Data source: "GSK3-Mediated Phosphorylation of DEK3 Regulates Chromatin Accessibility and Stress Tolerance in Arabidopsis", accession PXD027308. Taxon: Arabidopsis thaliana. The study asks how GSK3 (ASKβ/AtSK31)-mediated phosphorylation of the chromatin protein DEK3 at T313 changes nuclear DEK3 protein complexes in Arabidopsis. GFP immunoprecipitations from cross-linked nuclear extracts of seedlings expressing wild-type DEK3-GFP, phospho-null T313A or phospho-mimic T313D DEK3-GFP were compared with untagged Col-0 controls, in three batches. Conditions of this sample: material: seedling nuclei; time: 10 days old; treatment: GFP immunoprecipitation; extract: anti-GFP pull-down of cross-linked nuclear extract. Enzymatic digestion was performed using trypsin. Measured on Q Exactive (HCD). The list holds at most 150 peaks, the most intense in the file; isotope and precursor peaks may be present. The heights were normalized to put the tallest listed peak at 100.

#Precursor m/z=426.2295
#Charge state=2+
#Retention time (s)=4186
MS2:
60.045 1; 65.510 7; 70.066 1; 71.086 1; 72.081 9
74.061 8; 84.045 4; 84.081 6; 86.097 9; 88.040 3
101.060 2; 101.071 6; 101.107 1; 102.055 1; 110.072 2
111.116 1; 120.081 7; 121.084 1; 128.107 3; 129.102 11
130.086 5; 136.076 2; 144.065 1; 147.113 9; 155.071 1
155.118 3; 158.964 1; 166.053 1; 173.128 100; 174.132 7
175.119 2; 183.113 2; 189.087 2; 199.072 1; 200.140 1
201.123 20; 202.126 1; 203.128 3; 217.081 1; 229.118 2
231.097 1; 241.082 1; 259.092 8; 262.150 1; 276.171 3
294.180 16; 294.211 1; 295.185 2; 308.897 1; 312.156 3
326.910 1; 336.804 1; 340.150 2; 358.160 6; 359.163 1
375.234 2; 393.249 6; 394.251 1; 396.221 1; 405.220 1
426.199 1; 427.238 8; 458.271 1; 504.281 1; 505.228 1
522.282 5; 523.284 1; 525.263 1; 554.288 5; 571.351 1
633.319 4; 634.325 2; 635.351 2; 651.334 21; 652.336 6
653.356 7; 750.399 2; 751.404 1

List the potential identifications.
  TVEEVFK (0.99)

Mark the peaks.
72.081 is Imm-V | 74.061 is a1 | 84.045 is Imm-E-H2O | 84.081 is Imm-K-NH3 | 101.107 is Imm-K | 102.055 is Imm-E | 120.081 is Imm-F | 121.084 is Imm-F M+1 | 129.102 is y1-H2O | 130.086 is y1-NH3 | 147.113 is y1 | 173.128 is a2 | 174.132 is a2 M+1 | 183.113 is b2-H2O | 201.123 is b2 | 202.126 is b2 M+1 | 229.118 is int(VE) | 231.097 is int(EE-CO) | 241.082 is int(EE-H2O) | 259.092 is int(EE) | 276.171 is y2-H2O | 294.180 is y2 | 295.185 is y2 M+1 | 312.156 is b3-H2O | 340.150 is int(VEE-H2O) | 358.160 is int(VEE) | 359.163 is int(VEE) M+1 | 393.249 is y3 | 394.251 is y3 M+1 | 504.281 is y4-H2O | 505.228 is int(EEVF) | 633.319 is y5-H2O | 634.325 is y5-H2O M+1 | 651.334 is y5 | 652.336 is y5 M+1 | 750.399 is y6 | 751.404 is y6 M+1

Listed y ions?
y1, y2, y3, y5 and y6.

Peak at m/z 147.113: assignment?
The peak at m/z 147.113 is y1: the last residue (K), charge 1+.

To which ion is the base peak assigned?
It is a2 at m/z 173.128: the first 2 residues (TV), charge 1+, minus CO.